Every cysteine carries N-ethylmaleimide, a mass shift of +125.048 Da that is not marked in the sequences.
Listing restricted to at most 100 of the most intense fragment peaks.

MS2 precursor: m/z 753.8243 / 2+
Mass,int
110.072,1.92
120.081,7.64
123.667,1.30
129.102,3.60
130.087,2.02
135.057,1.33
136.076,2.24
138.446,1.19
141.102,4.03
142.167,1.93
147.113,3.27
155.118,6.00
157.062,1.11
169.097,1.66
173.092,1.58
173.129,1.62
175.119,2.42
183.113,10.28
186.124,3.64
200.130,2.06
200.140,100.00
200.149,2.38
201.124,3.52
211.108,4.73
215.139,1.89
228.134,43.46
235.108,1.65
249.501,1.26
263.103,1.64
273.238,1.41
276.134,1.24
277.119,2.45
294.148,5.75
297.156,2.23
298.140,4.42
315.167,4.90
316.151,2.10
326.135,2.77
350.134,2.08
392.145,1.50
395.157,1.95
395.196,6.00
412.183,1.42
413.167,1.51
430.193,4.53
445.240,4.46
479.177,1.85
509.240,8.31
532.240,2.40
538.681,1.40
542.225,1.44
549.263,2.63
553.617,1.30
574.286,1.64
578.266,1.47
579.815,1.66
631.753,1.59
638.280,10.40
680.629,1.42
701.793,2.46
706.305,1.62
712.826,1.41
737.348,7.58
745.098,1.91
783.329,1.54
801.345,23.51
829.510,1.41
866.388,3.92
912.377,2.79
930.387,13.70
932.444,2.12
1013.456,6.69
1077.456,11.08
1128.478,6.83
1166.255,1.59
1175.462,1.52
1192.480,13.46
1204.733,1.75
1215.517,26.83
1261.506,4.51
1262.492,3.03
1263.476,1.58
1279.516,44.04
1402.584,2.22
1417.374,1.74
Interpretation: NLSDFEYENTM(+15.99)K
Reliability: 0.99
Competing matches: nothing close
Mods: oxidation on M11 | Molecular formula: C64H95N15O25S | Error: -0.3 ppm | Explained intensity: 85% | Cleavages seen: 10 of 11 | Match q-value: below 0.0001 | Source protein: RE14391p (Sec63, Q9VS57) | Taxon: Drosophila melanogaster | Measured neutral mass: 1505.634 Da
Fragment annotation: 120.081: immonium F; 129.102: y1-H2O; 130.087: y1-NH3; 136.076: immonium Y; 147.113: y1; 173.129: internal LS-CO; 183.113: internal LS-H2O; 200.140: a2; 201.124: internal LS; 211.108: b2-NH3; 228.134: b2; 235.108: internal DF-CO; 263.103: internal DF; 277.119: y2-NH3; 294.148: y2; 297.156: b3-H2O; 298.140: b3-NH3; 315.167: b3; 316.151: internal LSD; 350.134: internal SDF; 392.145: internal DFE; 395.196: y3; 412.183: b4-H2O; 413.167: b4-NH3; 430.193: b4; 445.240: y4-CH4SO; 479.177: internal SDFE; 509.240: y4; 574.286: y5-CH4SO; 631.753: y10-NH3²⁺; 638.280: y5; 706.305: b6; 737.348: y6-CH4SO; 783.329: y6-H2O; 801.345: y6; 866.388: y7-CH4SO; 912.377: y7-H2O; 930.387: y7; 1013.456: y8-CH4SO; 1077.456: y8; 1128.478: y9-CH4SO; 1175.462: y9-NH3; 1192.480: y9; 1215.517: y10-CH4SO; 1261.506: y10-H2O; 1262.492: y10-NH3; 1279.516: y10

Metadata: Derived from Drosophila melanogaster. Experimental condition: strain: S2R+; material: cells; genotype: control knockdown (lacZ dsRNA). Peptides were generated by digestion with trypsin. Peptides were fragmented with HCD and the spectra were recorded on Q Exactive Plus.